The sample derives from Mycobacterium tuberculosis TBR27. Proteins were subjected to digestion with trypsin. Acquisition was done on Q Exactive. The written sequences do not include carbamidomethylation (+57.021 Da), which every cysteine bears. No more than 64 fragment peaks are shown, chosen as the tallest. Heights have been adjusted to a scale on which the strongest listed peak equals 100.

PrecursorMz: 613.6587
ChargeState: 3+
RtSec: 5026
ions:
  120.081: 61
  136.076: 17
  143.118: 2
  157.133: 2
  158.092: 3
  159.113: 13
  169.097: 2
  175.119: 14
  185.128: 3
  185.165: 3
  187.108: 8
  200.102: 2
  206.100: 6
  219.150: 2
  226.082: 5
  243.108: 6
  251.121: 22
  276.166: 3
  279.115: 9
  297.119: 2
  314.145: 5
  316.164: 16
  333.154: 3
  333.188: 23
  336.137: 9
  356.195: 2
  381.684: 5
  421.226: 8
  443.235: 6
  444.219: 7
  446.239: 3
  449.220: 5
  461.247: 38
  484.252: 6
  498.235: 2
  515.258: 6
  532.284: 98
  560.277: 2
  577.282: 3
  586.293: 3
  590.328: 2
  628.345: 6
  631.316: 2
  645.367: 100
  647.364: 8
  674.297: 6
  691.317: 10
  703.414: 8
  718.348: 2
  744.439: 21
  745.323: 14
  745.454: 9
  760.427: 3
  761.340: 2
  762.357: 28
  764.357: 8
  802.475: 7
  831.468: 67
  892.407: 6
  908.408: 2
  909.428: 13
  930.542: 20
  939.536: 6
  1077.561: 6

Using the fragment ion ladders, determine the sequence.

The neutral mass of the precursor (m/z 613.6587, 3+) is 1837.954 Da.

Here is the y series, read from the C-terminus and starting from water plus a proton (19.018):
y1 175.119: +156.101 = R
y2 276.166: +101.047 = T
y3 333.188: +57.022 = G
y4 461.247: +128.059 = Q
y5 532.284: +71.037 = A
y6 645.367: +113.083 = L/I
y7 744.439: +99.072 = V
y8 831.468: +87.029 = S
y9 930.542: +99.074 = V
How far from the last y ion to MH+? 908.42 = a gap (residues unknown)

b ladder as read from the N-terminus, with a proton (1.007) as the base:
b2 279.115: +278.108 = perhaps D + Y, or F + M (order unknown)
b3 336.137: +57.022 = G
b4 449.220: +113.083 = L/I
b5 577.282: +128.062 = Q
b6 691.317: +114.035 = N
b7 762.357: +71.040 = A
b8 909.428: +147.071 = F

The steps fix (278.108 Da)GLQNAFVSVLAQGTR, where a mass stands for residues that they leave open. L is written for L/I.

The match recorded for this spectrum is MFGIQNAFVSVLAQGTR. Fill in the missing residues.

MF weighs 278.109, for the gap of 278.108.
Calculated mass 1837.951 Da; observed 1837.954 Da.

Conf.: 0.99
Peaks accounted for:
y6: 645.367
y5: 532.284
y8: 831.468
imm. F: 120.081
y4: 461.247
b7: 762.357
y3: 333.188
a2: 251.121
y7: 744.439
y9: 930.542
y3-NH3: 316.164
y1: 175.119
b8: 909.428
VS-CO internal: 159.113
b6: 691.317
b3: 336.137
b2: 279.115
y7 isotope: 745.454
VS internal: 187.108
a4: 421.226
y4-NH3: 444.219
y6-NH3: 628.345
b6-NH3: 674.297
b8-NH3: 892.407
y5-NH3: 515.258
y4-H2O: 443.235
QN internal: 243.108
QNA internal: 314.145
b4: 449.220
NAF internal: 333.154
y1-NH3: 158.092
b5: 577.282
LA internal: 185.128
y2: 276.166
FGIQ internal: 446.239
VS-H2O internal: 169.097
AQ internal: 200.102
LA-CO internal: 157.133
IQN internal: 356.195
Likely interfering peptide: KEIFELYGYTAVVHVLSASGIR (4+, m/z 613.84): y6 590.328, y7 703.414, b6 760.427, y8 802.475, y9 939.536